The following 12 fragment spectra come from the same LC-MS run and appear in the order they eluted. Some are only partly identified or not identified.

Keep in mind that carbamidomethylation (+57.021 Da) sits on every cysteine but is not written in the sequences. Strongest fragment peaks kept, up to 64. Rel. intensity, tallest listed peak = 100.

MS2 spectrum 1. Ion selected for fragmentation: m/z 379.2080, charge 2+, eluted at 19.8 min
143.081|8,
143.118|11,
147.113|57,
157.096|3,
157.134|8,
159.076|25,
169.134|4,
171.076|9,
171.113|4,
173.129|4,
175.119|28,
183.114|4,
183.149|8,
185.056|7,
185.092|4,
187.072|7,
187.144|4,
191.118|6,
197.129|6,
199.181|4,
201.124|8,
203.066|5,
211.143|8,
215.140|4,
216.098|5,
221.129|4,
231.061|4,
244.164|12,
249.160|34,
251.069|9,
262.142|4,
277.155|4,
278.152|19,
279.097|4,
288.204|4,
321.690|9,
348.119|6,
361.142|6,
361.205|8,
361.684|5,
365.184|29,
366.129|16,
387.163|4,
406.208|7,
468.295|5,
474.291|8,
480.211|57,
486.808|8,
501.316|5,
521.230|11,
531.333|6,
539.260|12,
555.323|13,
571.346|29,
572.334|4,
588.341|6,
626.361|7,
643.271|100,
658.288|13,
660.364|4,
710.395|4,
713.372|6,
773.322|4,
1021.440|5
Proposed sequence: DAPIVN[+0.9840]K (confidence 99%)
Calculated monoisotopic mass: 756.4018 Da | Error: -0.4 ppm | Order taken from the database: none
Annotation: 147.113: y1 | 159.076: a2 | 187.072: b2 | 262.142: y2 | 321.690: y6++ | 361.205: y3 | 474.291: y4 | 571.346: y5

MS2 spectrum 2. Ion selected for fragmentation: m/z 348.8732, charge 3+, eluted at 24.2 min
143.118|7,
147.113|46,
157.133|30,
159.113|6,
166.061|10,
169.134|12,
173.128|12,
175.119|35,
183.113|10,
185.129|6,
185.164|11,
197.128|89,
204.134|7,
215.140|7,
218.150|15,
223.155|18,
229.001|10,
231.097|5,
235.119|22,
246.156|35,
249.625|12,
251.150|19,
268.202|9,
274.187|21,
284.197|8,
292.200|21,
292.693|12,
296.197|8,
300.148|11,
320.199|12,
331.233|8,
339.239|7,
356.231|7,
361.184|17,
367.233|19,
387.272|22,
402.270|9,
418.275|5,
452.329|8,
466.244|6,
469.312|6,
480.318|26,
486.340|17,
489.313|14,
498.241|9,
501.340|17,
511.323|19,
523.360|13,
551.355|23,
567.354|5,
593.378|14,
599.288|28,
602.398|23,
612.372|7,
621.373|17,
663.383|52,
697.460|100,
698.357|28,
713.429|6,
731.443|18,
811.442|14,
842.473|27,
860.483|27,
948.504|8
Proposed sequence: ALEELATK[+14.0157]R (confidence 90%)
Calculated monoisotopic mass: 1043.5975 Da | Error: +0.3 ppm | Order taken from the database: A1-L2, T7-K8
Annotation: 157.133: a2 | 175.119: y1 | 185.129: b2 | 292.693: y5-H2O++ | 418.275: y3 | 489.313: y4 | 602.398: y5 | 713.429: y6-H2O | 731.443: y6 | 842.473: y7-H2O | 860.483: y7

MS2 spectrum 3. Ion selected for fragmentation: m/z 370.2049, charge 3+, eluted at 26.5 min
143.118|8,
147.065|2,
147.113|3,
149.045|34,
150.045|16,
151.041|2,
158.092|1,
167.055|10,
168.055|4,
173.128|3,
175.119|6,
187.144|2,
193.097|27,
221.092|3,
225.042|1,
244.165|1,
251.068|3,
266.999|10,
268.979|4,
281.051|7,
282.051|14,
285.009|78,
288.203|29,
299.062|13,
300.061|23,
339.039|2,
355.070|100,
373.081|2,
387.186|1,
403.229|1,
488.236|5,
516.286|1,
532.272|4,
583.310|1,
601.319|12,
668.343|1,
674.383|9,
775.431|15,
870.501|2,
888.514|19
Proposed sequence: GYLTK[+14.0157]EDLR (confidence 90%)
Calculated monoisotopic mass: 1107.5924 Da | Error: +0.4 ppm | Order taken from the database: G1-Y2
Annotation: 158.092: y1-NH3 | 175.119: y1 | 193.097: a2 | 221.092: b2 | 288.203: y2 | 387.186: int(K[+14.0157]ED) | 403.229: y3 | 488.236: int(TK[+14.0157]ED) | 532.272: y4 | 674.383: y5 | 775.431: y6 | 870.501: y7-H2O | 888.514: y7

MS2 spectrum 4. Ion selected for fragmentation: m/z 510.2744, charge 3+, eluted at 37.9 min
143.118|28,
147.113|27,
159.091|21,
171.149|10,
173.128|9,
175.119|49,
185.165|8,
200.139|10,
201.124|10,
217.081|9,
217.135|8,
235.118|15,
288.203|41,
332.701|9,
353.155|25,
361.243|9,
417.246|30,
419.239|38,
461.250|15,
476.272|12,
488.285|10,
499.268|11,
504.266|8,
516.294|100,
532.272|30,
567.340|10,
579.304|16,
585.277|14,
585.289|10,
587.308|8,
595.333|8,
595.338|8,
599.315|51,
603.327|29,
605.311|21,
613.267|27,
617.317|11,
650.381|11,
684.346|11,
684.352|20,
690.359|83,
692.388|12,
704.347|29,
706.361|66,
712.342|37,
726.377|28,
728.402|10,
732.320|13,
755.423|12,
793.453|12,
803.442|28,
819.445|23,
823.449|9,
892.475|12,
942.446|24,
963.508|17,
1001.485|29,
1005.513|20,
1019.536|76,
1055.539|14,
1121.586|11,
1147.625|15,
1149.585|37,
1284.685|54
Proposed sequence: FPHK[+14.0157]AMISSPPFR (confidence 85%)
Calculated monoisotopic mass: 1527.8020 Da | Error: -0.4 ppm | Order taken from the database: P11-F12
Annotation: 175.119: y1 | 217.135: a2 | 419.239: y3 | 461.250: y12+++ | 499.268: y4-NH3 | 504.266: precursor-H2O+++ | 516.294: y4 | 567.340: a5 | 579.304: int(PHK[+14.0157]AM) | 595.333: b5 | 603.327: y5 | 690.359: y6 | 692.388: int(PHK[+14.0157]AMI) | 726.377: b6 | 803.442: y7 | 1005.513: y9 | 1147.625: y10 | 1284.685: y11

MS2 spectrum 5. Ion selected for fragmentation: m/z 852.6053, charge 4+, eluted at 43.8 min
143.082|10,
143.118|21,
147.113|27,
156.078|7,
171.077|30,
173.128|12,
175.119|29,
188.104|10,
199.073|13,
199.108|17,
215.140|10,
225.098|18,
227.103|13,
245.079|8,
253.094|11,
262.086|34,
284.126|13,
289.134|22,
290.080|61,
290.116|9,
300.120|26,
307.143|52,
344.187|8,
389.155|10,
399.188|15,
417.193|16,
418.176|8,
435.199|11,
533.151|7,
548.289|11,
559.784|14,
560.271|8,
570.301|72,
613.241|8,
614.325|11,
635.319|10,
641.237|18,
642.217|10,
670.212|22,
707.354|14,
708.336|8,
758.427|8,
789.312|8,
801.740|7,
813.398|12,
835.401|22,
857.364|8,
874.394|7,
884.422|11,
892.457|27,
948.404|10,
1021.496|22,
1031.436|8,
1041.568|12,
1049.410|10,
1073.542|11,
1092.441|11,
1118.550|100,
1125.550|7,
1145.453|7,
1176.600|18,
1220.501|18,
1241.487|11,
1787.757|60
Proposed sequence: CEVN[+0.9840]HFGFGPEGCKPCDCHPEGSLSLQCK (confidence 95%)
Calculated monoisotopic mass: 3406.3934 Da | Error: -0.4 ppm | Order taken from the database: C1-E2, N4-H5, F6-G9, P10-K14, P15-D17, C18-H19, G22-L24
Annotation: 147.113: y1 | 199.108: int(PE-CO) | 225.098: int(N[+0.9840]H-CO) | 227.103: int(PE) | 253.094: int(N[+0.9840]H) | 262.086: a2 | 284.126: int(GPE) | 289.134: y2-H2O | 290.080: b2 | 290.116: y2-NH3 | 307.143: y2 | 389.155: b3 | 417.193: y3-H2O | 418.176: y3-NH3 | 435.199: y3 | 533.151: int(PCDC) | 548.289: y4 | 559.784: y10++ | 613.241: a5 | 635.319: y5 | 641.237: b5 | 670.212: int(PCDCH) | 708.336: y12++ | 892.457: y8 | 1021.496: y9 | 1049.410: b9 | 1118.550: y10 | 1145.453: b19++ | 1787.757: y15

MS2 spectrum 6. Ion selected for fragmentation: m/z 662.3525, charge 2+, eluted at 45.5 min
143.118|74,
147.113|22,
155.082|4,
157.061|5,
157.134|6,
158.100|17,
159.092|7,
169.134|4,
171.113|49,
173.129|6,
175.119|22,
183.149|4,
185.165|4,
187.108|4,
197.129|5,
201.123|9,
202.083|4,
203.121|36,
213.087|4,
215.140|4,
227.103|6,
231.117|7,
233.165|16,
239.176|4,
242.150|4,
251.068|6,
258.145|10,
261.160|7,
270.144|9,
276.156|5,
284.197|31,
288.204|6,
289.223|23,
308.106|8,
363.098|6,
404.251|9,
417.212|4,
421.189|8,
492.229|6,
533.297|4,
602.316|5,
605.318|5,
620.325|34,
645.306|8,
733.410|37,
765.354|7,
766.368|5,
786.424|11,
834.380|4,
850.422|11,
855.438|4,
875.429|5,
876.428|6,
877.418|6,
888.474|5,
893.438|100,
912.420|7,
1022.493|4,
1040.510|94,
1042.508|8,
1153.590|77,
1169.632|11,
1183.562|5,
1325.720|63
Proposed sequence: AVLFCLSEDK[+14.0157]K (confidence 85%); AVLFCLSEDKK[+14.0157] (confidence 5%)
Too few site-determining ions to place the modification firmly.
Calculated monoisotopic mass: 1322.6904 Da | Error: +0.0 ppm | Order taken from the database: A1-V2
Annotation for the first candidate: 143.118: a2 | 147.113: y1 | 171.113: b2 | 173.129: int(LS-CO) | 201.123: int(LS) | 233.165: int(LF-CO) | 258.145: int(DK[+14.0157]) | 261.160: int(LF) | 284.197: b3 | 289.223: y2 | 308.106: int(FC) | 404.251: y3 | 421.189: int(LFC) | 533.297: y4 | 602.316: y5-H2O | 620.325: y5 | 733.410: y6 | 875.429: y7-H2O | 893.438: y7 | 1022.493: y8-H2O | 1040.510: y8 | 1153.590: y9

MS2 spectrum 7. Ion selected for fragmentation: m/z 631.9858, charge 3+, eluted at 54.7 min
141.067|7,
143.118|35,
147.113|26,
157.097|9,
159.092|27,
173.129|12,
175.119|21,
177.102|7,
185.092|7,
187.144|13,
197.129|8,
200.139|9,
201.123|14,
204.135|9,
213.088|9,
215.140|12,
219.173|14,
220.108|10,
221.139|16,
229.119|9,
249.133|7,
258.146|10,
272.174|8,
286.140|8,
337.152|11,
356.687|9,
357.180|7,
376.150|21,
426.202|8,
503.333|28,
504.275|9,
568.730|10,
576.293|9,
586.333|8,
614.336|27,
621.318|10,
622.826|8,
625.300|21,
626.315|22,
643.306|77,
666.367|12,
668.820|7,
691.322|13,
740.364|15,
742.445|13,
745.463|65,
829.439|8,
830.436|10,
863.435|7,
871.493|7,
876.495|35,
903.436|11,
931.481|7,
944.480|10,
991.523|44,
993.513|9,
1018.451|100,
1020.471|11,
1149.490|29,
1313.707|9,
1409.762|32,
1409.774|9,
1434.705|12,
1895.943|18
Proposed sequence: YK[+14.0157]SYSPYDMLESIRK (confidence 70%); K[+14.0157]YSYSPYDMLESIRK (confidence 15%)
The peaks leave doubt about the order of one residue pair.
Annotation for the first candidate: 147.113: y1 | 157.097: int(SP-CO) | 173.129: int(SI-CO) | 185.092: int(SP) | 200.139: y3-NH3++ | 201.123: int(SI) | 376.150: int(PYD) | 503.333: y4 | 625.300: b5-H2O | 626.315: y10++ | 643.306: b5 | 740.364: b6 | 745.463: y6 | 876.495: y7 | 903.436: b7 | 991.523: y8 | 1018.451: b8 | 1149.490: b9

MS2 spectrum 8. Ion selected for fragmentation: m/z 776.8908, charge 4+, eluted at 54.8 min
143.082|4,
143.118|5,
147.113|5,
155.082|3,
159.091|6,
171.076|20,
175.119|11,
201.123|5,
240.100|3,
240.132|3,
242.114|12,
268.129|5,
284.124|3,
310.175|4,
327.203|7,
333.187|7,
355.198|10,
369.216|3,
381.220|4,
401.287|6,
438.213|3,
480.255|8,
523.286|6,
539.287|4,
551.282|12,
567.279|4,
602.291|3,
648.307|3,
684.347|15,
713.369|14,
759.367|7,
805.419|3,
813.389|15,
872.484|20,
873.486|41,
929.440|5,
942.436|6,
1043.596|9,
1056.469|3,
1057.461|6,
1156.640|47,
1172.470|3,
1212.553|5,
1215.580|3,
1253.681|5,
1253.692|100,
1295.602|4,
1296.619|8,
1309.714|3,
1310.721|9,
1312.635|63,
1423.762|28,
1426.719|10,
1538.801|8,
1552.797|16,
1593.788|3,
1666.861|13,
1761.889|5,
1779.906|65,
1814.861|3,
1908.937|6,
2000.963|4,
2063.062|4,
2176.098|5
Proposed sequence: GPTGIEGFP[+15.9949]GP[+15.9949]P[+15.9949]GLP[+15.9949]GAIIPGQTGNRGP[+15.9949]P[+15.9949]GSR (confidence 25%); GPTGIEGFP[+15.9949]GP[+15.9949]P[+15.9949]GLP[+15.9949]GAIIP[+15.9949]GQTGNRGPP[+15.9949]GSR (confidence 10%)
Too few site-determining ions to place the modification firmly.
Annotation for the first candidate: 155.082: b2 | 175.119: y1 | 242.114: int(P[+15.9949]GA) | 284.124: int(P[+15.9949]GP[+15.9949]) | 355.198: int(LP[+15.9949]GA) | 369.216: int(PTGI) | 438.213: y13+++ | 567.279: int(P[+15.9949]GP[+15.9949]P[+15.9949]GL) | 602.291: y6 | 648.307: y13-NH3++ | 713.369: y14++ | 759.367: b8 | 805.419: y16++ | 929.440: b10 | 1212.553: b13 | 1215.580: y12 | 1295.602: y13-NH3 | 1312.635: y13 | 1538.801: y15 | 1666.861: y17 | 1761.889: y18-H2O | 1779.906: y18 | 2063.062: y21 | 2176.098: b23

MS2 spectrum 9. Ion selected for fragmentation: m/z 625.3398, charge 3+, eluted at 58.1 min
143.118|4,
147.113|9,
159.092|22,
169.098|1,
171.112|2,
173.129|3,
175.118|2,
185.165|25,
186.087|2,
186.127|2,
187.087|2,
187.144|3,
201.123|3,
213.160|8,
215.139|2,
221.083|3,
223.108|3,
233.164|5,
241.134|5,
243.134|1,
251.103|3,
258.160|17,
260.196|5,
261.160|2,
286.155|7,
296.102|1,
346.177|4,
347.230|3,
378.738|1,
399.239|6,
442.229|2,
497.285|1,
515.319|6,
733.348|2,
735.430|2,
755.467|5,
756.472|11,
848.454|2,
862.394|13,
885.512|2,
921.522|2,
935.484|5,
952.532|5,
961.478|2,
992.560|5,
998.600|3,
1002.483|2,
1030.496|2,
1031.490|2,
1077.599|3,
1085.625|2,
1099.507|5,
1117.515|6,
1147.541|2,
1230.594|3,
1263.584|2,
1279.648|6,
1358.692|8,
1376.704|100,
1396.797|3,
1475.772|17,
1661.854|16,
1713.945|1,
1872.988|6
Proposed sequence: LVWVPSDK[+14.0157]SGFEPASLK (confidence 90%)
Calculated monoisotopic mass: 1872.9985 Da | Error: -0.5 ppm | Order taken from the database: L1-V2, S6-D7, G10-E12, P13-A14
Annotation: 147.113: y1 | 159.092: W immonium | 169.098: int(PA) | 185.165: a2 | 201.123: y4-NH3++ | 213.160: b2 | 258.160: y5++ | 260.196: y2 | 286.155: int(VW) | 347.230: y3 | 399.239: b3 | 442.229: int(PSDK[+14.0157]) | 515.319: y5 | 848.454: y8 | 921.522: b8-H2O | 935.484: y9 | 1077.599: y10 | 1279.648: y12 | 1358.692: y13-H2O | 1376.704: y13 | 1475.772: y14 | 1661.854: y15

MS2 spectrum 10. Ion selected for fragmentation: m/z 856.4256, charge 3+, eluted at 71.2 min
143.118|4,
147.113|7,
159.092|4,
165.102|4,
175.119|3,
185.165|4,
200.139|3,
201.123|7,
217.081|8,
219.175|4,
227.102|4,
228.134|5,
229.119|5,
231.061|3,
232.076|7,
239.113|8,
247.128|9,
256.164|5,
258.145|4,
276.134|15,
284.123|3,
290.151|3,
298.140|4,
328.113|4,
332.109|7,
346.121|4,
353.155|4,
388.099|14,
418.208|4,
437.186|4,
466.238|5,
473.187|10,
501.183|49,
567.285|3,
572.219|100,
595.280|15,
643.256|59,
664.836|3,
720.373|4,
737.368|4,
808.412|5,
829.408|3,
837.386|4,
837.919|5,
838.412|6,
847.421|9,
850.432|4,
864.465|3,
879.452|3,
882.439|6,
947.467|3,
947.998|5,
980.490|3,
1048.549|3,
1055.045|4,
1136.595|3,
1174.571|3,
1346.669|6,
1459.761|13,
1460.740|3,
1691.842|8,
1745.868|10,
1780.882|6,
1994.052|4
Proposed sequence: AAFQPEANPSHLTLNTALVESEDL (confidence 20%); ACNLDVILGFDGSRDQN[+0.9840]VFVAQK (confidence 15%); ACNLDVILGFDGSRDQNVFVAQ[+0.9840]K (confidence 10%); ACNLDVILGFDGSRDQ[+0.9840]NVFVAQK (confidence 5%)
Annotation for the first candidate: 229.119: y2-H2O | 247.128: y2 | 290.151: b3 | 418.208: b4 | 837.919: b16-H2O++ | 838.412: b16-NH3++ | 850.432: precursor-H2O+++ | 882.439: b17++ | 1346.669: b13-H2O | 1459.761: b14-H2O | 1460.740: b14-NH3 | 1745.868: b17-H2O

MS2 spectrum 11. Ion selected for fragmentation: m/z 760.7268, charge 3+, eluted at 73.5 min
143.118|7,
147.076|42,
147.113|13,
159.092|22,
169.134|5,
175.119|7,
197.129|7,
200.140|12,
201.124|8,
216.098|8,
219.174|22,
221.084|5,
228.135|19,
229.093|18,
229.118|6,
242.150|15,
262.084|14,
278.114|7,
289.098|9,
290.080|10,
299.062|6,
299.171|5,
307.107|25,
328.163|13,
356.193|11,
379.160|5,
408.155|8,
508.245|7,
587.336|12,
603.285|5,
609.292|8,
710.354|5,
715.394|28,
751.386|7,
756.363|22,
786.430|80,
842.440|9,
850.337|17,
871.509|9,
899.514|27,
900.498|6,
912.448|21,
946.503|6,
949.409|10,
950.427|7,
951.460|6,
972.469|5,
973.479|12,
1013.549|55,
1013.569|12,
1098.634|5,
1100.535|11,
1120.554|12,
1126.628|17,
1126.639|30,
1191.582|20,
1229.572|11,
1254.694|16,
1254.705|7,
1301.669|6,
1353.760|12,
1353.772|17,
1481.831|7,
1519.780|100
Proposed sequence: MRSVLQAINLQVQIYNTCQ as its M+1 isotope (confidence 99%)
Calculated monoisotopic mass: 2278.1562 Da | Order taken from the database: M1-L5, I14-N16
Annotation: 147.076: y1 | 229.118: b4-NH3++ | 289.098: y2-H2O | 290.080: y2-NH3 | 299.171: int(AIN) | 307.107: y2 | 356.193: int(NLQ) | 379.160: int(YNT) | 408.155: y3 | 587.336: b5 | 715.394: b6 | 786.430: b7 | 899.514: b8 | 1013.549: b9 | 1126.639: b10 | 1254.694: b11 | 1353.772: b12 | 1481.831: b13

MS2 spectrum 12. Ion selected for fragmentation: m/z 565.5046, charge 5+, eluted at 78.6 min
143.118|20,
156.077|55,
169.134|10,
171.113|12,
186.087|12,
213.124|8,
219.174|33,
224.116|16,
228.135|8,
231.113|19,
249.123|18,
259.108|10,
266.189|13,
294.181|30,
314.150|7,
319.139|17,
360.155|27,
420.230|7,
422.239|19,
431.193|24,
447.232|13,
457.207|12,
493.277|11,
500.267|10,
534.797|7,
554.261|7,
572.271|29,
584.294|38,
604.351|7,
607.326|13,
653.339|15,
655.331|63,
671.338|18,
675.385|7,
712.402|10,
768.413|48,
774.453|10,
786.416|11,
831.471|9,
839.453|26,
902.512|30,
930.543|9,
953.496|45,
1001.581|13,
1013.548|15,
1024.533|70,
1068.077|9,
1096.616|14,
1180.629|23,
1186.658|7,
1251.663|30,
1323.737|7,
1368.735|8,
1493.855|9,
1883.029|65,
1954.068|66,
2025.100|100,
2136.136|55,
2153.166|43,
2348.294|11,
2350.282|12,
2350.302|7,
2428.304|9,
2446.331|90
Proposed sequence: EFTPPVQAAYQK[+14.0157]VVAGVANALAHKYH (confidence 80%)
Annotation: 143.118: int(VA-CO) | 156.077: y1 | 171.113: int(VA) | 186.087: int(AN) | 228.135: int(VQ) | 249.123: a2 | 259.108: b2-H2O | 294.181: int(PPV) | 319.139: y2 | 360.155: b3-H2O | 420.230: y7++ | 422.239: int(PPVQ) | 447.232: y3 | 457.207: b4-H2O | 493.277: int(PPVQA) | 554.261: b5-H2O | 572.271: b5 | 584.294: y4 | 655.331: y5 | 671.338: b6 | 768.413: y6 | 839.453: y7 | 953.496: y8 | 1024.533: y9 | 1180.629: y11 | 1251.663: y12 | 1883.029: y17 | 1954.068: y18 | 2025.100: y19 | 2136.136: y20-NH3 | 2153.166: y20 | 2446.331: y23

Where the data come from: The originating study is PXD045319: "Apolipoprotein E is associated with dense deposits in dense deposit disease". The sample under study is from Homo sapiens. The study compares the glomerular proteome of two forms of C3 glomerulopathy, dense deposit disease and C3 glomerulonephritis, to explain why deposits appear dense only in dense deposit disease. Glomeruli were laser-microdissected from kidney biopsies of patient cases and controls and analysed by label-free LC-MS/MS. The sample: material: laser-microdissected glomeruli (FFPE kidney biopsy); clinical group: C3 glomerulonephritis. The proteins were cleaved with trypsin.